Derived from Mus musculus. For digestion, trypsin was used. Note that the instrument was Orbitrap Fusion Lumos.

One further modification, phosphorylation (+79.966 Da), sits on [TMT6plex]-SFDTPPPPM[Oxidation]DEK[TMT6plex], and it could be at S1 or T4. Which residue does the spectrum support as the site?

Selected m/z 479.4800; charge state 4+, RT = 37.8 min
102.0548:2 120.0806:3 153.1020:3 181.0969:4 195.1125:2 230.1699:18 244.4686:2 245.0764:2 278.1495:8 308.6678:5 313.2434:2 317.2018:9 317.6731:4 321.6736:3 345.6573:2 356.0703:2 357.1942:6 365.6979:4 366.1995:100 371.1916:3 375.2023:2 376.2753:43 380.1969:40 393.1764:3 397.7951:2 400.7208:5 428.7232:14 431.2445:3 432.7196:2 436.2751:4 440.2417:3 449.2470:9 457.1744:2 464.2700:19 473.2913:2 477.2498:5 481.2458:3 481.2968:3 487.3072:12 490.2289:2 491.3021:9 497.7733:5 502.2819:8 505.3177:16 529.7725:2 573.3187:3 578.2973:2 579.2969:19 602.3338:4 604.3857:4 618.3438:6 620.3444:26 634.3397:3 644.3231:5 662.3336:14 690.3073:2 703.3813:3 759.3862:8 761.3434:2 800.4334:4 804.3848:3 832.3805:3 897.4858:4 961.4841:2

The modification resides on T4; written in full, [TMT6plex]-SFDT[Phospho]PPPPM[Oxidation]DEK[TMT6plex]. With the modification on T4 there is a fit to b1 at 317.2018, b2 at 464.2700 and b3 at 579.2969; with it on S1 there is not.

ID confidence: 0.99
Assignments:
- y1, 376.2753
- y2, 505.3177
- y3, 620.3444
- y5++, 432.7196
- y6, 961.4841
- y6++, 481.2458
- y7++, 529.7725
- y8++, 578.2973
- b1, 317.2018
- b2, 464.2700
- b3, 579.2969
- y2-H2O, 487.3072
- y3-H2O, 602.3338
- y4-CH4SO, 703.3813
- y5-CH4SO, 800.4334
- y5-CH4SO++, 400.7208
- y6-CH4SO, 897.4858
- y6-CH4SO++, 449.2470
- y7-CH4SO++, 497.7733
- b4-H3PO4, 662.3336
- b5-H3PO4, 759.3862
- a2, 436.2751
- internal PPM[Oxidation]D, 457.1744
- immonium E, 102.0548
- immonium F, 120.0806
- intact tag, 230.1699